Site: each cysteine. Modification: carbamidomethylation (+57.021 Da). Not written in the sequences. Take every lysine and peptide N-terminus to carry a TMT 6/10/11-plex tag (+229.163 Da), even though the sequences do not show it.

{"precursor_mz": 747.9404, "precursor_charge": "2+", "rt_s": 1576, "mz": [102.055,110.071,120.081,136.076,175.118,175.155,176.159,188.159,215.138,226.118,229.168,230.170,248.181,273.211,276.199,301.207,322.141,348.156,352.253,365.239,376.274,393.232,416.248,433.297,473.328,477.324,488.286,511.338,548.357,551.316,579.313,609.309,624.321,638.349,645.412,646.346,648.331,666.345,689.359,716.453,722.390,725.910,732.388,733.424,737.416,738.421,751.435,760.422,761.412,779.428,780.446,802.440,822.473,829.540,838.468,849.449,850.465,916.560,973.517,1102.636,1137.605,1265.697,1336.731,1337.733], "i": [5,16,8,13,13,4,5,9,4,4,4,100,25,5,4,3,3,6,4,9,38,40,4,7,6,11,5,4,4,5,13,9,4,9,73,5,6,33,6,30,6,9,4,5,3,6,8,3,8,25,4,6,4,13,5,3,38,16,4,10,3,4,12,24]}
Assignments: 376.27 = y1 +K, 477.32 = y2 +T, 548.36 = y3 +A, 645.41 = y4 +P, 716.45 = y5 +A, 829.54 = y6 +I, 916.56 = y7 +S, 1102.64 = y8 +W, 393.23 = b1 +Y, 579.31 = b2 +W, 666.35 = b3 +S, 779.43 = b4 +I, 850.47 = b5 +A, 648.33 = b3-H2O, 761.41 = b4-H2O, 365.24 = a1, 551.32 = a2, 638.35 = a3, 751.44 = a4, 822.47 = a5, 136.08 = Y immonium, 230.17 = cleaved tag
Top candidate: YWSIAPATK
Est. probability: 99%
Theoretical neutral mass: 1493.8648 Da
Explained intensity: 65%
Bonds covered: 8 of 8
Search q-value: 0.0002
Species: Gallus gallus
Precursor neutral mass: 1493.866 Da

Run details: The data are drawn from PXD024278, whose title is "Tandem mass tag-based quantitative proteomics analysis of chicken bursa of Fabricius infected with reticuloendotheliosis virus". The sample analysed here came from Gallus gallus. Conditions of this sample: strain: specific-pathogen-free chicken; material: bursa of Fabricius; fraction: 5. Proteins were digested with trypsin. The instrument in this experiment was Q Exactive Plus; ions were fragmented by HCD.